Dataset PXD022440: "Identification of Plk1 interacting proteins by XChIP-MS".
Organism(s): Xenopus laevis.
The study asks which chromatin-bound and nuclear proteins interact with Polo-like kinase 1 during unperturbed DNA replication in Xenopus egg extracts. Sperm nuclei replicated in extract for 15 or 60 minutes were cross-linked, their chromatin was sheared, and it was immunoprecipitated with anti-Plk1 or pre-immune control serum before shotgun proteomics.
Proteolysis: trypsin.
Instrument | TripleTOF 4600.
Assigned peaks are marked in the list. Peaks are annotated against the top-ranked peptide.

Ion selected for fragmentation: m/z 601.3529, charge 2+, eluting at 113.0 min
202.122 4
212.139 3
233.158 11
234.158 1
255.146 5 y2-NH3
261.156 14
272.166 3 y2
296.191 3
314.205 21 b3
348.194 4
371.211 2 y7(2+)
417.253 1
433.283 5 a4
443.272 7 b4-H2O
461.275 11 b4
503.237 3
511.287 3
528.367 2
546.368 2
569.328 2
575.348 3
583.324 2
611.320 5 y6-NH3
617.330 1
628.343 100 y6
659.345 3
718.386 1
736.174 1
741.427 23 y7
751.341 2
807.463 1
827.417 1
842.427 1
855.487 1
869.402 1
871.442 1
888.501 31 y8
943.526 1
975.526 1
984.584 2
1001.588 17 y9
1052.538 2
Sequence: SILFIPSTAPR
Match confidence: secure, 99%
Modifications: none | Elemental formula: C56H92N14O15 | Mass error: +3.8 ppm | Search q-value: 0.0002 | Observed mass: 1200.691 Da | Stretches of unproven order: S1-I2, P6-A9, P10-R11